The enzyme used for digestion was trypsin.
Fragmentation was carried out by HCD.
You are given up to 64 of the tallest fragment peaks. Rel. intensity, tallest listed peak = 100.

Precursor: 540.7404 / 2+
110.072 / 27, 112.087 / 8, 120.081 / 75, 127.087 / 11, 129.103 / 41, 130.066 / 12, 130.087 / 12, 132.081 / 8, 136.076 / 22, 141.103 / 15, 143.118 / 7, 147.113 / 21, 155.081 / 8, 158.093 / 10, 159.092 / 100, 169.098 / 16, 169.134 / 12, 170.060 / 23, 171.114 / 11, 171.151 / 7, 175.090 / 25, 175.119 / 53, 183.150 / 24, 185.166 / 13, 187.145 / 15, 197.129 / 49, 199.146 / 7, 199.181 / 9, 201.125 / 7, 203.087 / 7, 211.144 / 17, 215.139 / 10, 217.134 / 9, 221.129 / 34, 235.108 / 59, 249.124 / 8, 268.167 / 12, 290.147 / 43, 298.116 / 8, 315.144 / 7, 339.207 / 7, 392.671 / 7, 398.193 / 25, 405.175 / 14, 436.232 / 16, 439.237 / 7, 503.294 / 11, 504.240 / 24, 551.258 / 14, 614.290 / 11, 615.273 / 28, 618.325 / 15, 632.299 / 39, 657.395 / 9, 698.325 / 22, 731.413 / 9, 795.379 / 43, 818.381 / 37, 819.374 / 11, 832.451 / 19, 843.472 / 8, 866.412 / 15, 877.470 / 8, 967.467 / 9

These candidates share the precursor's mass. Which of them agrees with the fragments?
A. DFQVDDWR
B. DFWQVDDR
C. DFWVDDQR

B fits best. The counts of b and y ions that match are 2 for A, 6 for B and 3 for C.

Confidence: high
Labelled peaks: 159.092 is immonium W; 120.081 is immonium F; 235.108 is a_2; 175.119 is y_1; 290.147 is y_2; 632.299 is y_5; 818.381 is y_6; 615.273 is y_5-NH3; 504.240 is y_4; 405.175 is y_3; 614.290 is y_5-H2O; 158.093 is y_1-NH3; 112.087 is immonium R-NH3